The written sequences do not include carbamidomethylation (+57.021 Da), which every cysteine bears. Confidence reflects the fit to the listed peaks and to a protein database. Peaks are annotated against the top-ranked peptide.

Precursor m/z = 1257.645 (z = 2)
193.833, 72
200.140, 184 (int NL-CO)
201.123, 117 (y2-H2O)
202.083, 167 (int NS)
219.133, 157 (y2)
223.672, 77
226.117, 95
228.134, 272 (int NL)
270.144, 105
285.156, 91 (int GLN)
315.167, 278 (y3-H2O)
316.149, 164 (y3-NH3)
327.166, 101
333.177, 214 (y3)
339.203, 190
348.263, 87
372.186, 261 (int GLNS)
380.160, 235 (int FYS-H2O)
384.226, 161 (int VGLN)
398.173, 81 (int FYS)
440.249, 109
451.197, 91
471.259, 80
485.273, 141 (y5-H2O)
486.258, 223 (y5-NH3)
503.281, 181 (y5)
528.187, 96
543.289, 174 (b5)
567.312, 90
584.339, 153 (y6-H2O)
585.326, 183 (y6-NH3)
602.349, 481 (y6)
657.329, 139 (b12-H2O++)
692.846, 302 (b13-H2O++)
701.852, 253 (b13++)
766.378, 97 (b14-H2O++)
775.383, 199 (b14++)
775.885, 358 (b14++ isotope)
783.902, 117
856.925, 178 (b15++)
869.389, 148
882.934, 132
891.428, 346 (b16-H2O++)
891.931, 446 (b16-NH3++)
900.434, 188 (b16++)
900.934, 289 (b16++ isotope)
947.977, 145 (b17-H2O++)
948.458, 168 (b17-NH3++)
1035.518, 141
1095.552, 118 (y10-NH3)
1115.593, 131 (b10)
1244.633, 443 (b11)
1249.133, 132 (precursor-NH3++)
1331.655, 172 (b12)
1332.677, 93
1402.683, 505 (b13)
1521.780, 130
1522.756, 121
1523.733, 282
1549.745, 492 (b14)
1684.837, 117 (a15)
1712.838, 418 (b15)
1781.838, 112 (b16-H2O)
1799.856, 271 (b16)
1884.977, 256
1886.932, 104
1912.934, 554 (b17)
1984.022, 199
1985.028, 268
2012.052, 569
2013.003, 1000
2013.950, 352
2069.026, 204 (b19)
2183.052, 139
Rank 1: ASLDRPFTNLESAFYSIVGLNSL
Confidence: 0.99
Competing matches: none close
Mods: none | Molecular formula: C114H176N28O36 | Calculated monoisotopic mass: 2513.2802 Da | Bonds covered: 13 of 22 | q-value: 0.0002 | Measured neutral mass: 2513.275 Da

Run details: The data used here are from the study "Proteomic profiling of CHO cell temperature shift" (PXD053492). Sample source (organism): Cricetulus griseus. Recorded for this sample: strain: CHO-K1 (monoclonal antibody producing); material: cells; medium: SFM-II; treatment: 37 °C (no shift). Proteins were cut into peptides with trypsin. Mass spectrometer: Orbitrap Eclipse. Fragmentation method: HCD.